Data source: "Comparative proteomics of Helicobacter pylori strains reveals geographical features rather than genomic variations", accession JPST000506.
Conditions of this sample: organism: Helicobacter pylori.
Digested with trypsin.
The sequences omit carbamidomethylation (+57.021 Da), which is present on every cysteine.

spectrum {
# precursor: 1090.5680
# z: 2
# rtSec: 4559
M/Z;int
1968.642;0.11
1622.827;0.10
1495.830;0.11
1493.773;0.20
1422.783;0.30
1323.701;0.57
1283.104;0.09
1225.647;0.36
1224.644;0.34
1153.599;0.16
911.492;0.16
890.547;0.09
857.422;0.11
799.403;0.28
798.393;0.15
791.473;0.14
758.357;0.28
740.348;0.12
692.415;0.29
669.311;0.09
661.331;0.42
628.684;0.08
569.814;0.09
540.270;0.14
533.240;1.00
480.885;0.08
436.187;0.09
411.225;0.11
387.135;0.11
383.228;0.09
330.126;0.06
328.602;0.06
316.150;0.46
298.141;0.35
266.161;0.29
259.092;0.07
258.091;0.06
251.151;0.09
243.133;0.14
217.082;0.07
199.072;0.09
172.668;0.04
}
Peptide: ESVLEEAVVALELHKPCEK
Confidence in the match: 99%
Could also be: nothing close
Modified residues: only the fixed ones
Chemical formula: C95H158N24O32S
Backbone bonds with an ion: 12 of 18
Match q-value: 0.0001
From protein: Probable cytosol aminopeptidase (pepA, A0AAE7DUG2)
Peak annotations:
* 199.072 = b2-H2O
* 217.082 = b2
* 243.133 = internal LE
* 251.151 = internal LH
* 258.091 = internal PC
* 259.092 = internal EE
* 266.161 = internal HK
* 298.141 = b3-H2O
* 316.150 = b3
* 387.135 = internal PCE
* 411.225 = b4-H2O
* 436.187 = y3
* 533.240 = y4
* 540.270 = b5-H2O
* 661.331 = y5
* 669.311 = b6-H2O
* 740.348 = b7-H2O
* 758.357 = b7
* 798.393 = y6
* 857.422 = b8
* 911.492 = y7
* 1153.599 = y9
* 1224.644 = y10
* 1225.647 = y10+i
* 1323.701 = y11
* 1422.783 = y12
* 1622.827 = y14